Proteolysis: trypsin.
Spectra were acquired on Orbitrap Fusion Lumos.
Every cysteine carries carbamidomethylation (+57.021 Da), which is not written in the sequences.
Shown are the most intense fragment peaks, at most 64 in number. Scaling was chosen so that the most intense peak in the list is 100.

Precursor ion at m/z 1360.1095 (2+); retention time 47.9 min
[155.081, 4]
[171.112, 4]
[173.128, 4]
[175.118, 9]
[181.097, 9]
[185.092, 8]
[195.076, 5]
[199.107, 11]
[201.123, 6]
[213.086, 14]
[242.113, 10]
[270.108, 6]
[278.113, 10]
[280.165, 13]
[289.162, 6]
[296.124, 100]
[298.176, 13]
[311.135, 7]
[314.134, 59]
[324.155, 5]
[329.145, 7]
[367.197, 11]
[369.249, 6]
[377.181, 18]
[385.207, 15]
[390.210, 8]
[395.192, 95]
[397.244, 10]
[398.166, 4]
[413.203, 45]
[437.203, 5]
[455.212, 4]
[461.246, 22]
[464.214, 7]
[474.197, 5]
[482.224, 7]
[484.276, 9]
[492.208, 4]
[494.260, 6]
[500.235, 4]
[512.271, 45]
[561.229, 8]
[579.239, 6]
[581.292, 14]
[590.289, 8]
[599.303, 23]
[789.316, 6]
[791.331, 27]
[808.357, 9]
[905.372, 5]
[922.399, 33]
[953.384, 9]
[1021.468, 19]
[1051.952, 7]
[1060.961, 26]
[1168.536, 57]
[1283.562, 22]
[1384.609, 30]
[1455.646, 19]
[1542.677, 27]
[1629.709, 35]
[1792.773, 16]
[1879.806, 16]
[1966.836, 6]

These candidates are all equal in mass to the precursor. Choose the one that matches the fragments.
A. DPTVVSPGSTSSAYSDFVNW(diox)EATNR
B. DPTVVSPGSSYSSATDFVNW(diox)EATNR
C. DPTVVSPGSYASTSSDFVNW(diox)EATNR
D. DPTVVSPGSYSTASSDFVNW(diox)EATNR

The answer is B. Matched b and y ions per candidate: 18 for A, 23 for B, 18 for C and 19 for D.

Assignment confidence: highly likely, 90%
Peak labels: int PG at 155.081 | int PT-CO at 171.112 | int TV-CO at 173.128 | y1 at 175.118 | int PT-H2O at 181.097 | a2 at 185.092 | b2-H2O at 195.076 | int PT at 199.107 | int TV at 201.123 | b2 at 213.086 | int SPG at 242.113 | int PTV-H2O at 280.165 | y2 at 289.162 | b3-H2O at 296.124 | int PTV at 298.176 | b3 at 314.134 | int SPGS at 329.145 | a4 at 385.207 | y3 at 390.210 | b4-H2O at 395.192 | int PTVV at 397.244 | b4 at 413.203 | y4 at 461.246 | a5 at 484.276 | int PGSSY at 492.208 | b5-H2O at 494.260 | b5 at 512.271 | int VNW(diox)E at 561.229 | int PGSSYS at 579.239 | b6-H2O at 581.292 | y5 at 590.289 | b6 at 599.303 | y6-NH3 at 791.331 | y6 at 808.357 | y7-NH3 at 905.372 | y7 at 922.399 | y8 at 1021.468 | y19-H2O^2 at 1051.952 | y19^2 at 1060.961 | y9 at 1168.536 | y10 at 1283.562 | y11 at 1384.609 | y12 at 1455.646 | y13 at 1542.677 | y14 at 1629.709 | y15 at 1792.773 | y16 at 1879.806 | y17 at 1966.836